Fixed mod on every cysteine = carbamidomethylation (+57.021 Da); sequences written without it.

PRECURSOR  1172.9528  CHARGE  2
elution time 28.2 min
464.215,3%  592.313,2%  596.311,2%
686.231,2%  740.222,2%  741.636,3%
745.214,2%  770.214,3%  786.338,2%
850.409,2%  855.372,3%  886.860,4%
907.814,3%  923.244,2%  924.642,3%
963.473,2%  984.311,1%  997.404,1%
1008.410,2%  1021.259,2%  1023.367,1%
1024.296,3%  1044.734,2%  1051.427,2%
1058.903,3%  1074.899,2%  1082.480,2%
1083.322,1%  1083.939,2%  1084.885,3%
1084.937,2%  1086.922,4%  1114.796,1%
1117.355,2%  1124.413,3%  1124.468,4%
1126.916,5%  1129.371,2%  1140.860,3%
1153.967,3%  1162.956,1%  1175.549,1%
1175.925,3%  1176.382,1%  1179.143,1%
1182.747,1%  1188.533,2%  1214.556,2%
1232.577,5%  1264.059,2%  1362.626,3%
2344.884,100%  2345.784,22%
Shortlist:
* DEEGES(+79.97)GAEEGPDLEEPGAGYK: 0.90
Elemental formula: C93H138N23O46P; Monoisotopic mass: 2343.8904 Da; Error: +0.3 ppm; Share of listed intensity explained: 48%; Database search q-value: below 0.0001; From protein: Histone deacetylase 5 (HDAC5, Q9UQL6); Position in protein: 606-627; Species: Homo sapiens; Measured neutral mass: 2343.891 Da
Matched peaks: y6 (592.313) | b7-H3PO4 (686.231) | y8 (850.409) | y9 (963.473) | y11 (1175.549) | y12-H2O (1214.556) | y12 (1232.577) | precursor (2344.884)

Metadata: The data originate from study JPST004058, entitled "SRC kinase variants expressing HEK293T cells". Sampled organism(s): Homo sapiens. Sample details: strain: HEK293T; material: cell lysate; extract: TiO2 phosphopeptide enrichment; genotype: GFP only (control). The digest was prepared with trypsin.